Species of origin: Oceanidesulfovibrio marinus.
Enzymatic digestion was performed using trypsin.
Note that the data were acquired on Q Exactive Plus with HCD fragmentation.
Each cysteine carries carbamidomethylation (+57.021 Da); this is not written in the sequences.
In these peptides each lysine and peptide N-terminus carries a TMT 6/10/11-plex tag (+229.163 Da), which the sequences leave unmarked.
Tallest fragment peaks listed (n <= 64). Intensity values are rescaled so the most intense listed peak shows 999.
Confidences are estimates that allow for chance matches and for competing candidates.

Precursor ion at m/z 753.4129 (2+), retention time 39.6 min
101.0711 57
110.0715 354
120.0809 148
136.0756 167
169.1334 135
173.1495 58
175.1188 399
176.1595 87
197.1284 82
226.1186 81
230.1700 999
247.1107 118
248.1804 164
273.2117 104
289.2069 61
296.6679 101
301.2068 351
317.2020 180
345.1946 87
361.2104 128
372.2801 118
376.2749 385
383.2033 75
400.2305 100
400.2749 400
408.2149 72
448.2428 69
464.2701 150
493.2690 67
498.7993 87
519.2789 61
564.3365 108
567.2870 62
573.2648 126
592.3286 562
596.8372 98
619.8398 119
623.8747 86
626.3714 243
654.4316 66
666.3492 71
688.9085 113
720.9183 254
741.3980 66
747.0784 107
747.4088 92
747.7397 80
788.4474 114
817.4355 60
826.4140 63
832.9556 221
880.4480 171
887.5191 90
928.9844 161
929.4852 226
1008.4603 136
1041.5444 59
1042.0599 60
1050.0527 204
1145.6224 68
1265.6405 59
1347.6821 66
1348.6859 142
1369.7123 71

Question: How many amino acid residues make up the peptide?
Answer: It has 9 residues.

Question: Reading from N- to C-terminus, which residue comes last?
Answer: K, lysine.

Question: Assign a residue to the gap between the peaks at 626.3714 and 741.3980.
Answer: The two peaks differ by 115.0266; this matches aspartate (D), residue mass 115.0269.

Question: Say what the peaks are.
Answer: y1 at 376.2749, y3 at 626.3714, y4 at 741.3980, b1 at 361.2104, b2 at 448.2428, b3 at 519.2789, b4 at 666.3492, b6 at 880.4480, y7-NH3 at 1041.5444, b5-H2O at 747.4088, imm(F) at 120.0809, imm(Y) at 136.0756, whole tag at 230.1700

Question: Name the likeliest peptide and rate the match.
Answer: MSAFVDSYK
Match probability: 90%
Alternatives: none

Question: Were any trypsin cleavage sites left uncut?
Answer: The peptide contains none.

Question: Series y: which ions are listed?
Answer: y1, y3 and y4.

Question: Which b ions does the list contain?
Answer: b1, b2, b3, b4 and b6.